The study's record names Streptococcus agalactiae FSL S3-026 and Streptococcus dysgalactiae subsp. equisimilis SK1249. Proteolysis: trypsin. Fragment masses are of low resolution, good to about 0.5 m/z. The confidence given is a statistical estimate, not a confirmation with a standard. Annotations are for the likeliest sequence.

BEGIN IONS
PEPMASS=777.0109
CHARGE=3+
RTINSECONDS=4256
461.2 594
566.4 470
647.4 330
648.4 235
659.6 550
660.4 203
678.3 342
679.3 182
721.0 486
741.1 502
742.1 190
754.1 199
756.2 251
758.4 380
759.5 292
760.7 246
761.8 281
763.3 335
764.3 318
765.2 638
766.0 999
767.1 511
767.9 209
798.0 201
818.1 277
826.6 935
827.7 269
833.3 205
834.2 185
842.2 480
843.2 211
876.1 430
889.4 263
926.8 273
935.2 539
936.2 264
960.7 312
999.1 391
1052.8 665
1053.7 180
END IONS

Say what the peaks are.
826.6 y15²⁺, 461.2 y5, 659.6 y12²⁺, 935.2 b16²⁺, 741.1 y13²⁺, 721.0 b13²⁺, 842.2 b15²⁺, 566.4 y11²⁺, 876.1 y16²⁺, 999.1 b18²⁺, 678.3 b6, 647.4 y6, 960.7 y9, 889.4 y8, 798.0 y14²⁺, 679.3 b6 13C

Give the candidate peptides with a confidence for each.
{"SM[+15.9949]ASWVGNYWGNANQWGASAR": "98%"}

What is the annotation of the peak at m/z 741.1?
Peak at m/z 741.1, assigned y13²⁺: the last 13 residues (YWGNANQWGASAR), charge 2+.

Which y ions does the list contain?
y5, y6, y8, y9, y11, y12, y13, y14, y15 and y16.

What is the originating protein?
CHAP domain-containing protein (AX245_06090, A0A0E1EET6, Streptococcus agalactiae), residues 353 to 373 (not unique: other genes encoding it, 5).